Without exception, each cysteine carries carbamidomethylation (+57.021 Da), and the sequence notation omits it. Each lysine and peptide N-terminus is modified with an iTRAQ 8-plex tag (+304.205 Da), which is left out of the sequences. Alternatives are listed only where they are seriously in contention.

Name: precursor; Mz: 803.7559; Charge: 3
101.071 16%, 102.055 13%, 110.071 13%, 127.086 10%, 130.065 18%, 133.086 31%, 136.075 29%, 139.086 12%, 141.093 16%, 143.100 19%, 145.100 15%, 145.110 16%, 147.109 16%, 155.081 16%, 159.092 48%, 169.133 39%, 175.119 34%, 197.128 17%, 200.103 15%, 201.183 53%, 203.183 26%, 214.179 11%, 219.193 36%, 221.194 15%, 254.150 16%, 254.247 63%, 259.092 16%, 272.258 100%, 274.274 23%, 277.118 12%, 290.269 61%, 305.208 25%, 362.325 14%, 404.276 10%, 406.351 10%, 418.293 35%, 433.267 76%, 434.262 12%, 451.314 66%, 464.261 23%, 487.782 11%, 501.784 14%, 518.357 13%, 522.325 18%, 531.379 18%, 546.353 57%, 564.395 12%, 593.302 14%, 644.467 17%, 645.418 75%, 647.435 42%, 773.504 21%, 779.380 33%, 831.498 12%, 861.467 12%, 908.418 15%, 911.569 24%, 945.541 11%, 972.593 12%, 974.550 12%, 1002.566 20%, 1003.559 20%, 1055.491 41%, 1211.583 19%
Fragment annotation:
immonium Q: 101.071
immonium E: 102.055
immonium W: 159.092
y1+: 175.119
GPV internal: 254.150
b1+: 433.267
y4+: 464.261
a2+: 518.357
b2+: 546.353
y5+: 593.302
b3+: 645.418
y6+: 779.380
b4+: 831.498
y7+: 908.418
b5+: 945.541
b6+: 1002.566
y8+: 1055.491
y10+: 1211.583
Call: QIVWNGPVGVFEWEAFAR (confidence 0.99)
Formula: C108[13C]7H165N28[15N]O28
Precursor mass error: -5.2 ppm
Intensity explained: 33%
Cleavages seen: 13 of 17
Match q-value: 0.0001
Protein match: Phosphoglycerate kinase 1 (PGK1, P00558)
Position in protein: 333-350

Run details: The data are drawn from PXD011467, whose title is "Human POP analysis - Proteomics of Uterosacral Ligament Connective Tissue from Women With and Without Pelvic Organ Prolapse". Sample origin: Homo sapiens. Conditions of this sample: material: uterosacral ligament connective tissue. Digestion protease: trypsin. Recorded on Q Exactive.